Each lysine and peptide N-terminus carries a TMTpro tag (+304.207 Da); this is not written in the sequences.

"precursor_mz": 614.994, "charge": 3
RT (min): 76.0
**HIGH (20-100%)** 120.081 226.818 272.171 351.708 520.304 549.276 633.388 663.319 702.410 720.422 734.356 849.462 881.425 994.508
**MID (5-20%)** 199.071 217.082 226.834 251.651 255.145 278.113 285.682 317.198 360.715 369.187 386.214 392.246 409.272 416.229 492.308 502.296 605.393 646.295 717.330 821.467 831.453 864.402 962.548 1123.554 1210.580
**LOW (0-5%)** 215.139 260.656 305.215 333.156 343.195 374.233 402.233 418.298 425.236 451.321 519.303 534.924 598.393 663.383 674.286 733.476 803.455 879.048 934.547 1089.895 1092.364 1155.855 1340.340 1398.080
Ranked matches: {"SQISEIFANYNPR": 0.99}
Calculated monoisotopic mass: 1841.9597 Da | Share of listed intensity explained: 81% | Bonds covered: 11 of 12 | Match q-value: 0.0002 | Species: Bdellovibrio bacteriovorus
Fragment annotation: 520.304 is b2, 849.462 is b5, 881.425 is y7, 734.356 is y6, 663.319 is y5, 633.388 is b3, 120.081 is immonium F, 702.410 is b4-H2O, 272.171 is y2, 994.508 is y8, 720.422 is b4, 549.276 is y4, 962.548 is b6, 255.145 is y2-NH3, 392.246 is b1, 831.453 is b5-H2O, 821.467 is a5, 502.296 is b2-H2O, 386.214 is y3, 369.187 is y3-NH3, 1123.554 is y9, 199.071 is internal-SE-H2O, 605.393 is a3, 1210.580 is y10, 492.308 is a2, 717.330 is y6-NH3, 278.113 is internal-NY, 864.402 is y7-NH3, 217.082 is internal-SE, 646.295 is y5-NH3, 305.215 is tag ion, 333.156 is internal-FAN, 934.547 is a6

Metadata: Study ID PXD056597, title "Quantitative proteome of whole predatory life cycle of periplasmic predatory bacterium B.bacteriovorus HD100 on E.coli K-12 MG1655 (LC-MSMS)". Sample source (organism): Bdellovibrio bacteriovorus HD100. Enzyme used for proteolysis: trypsin. Which instrument? Orbitrap Fusion Lumos.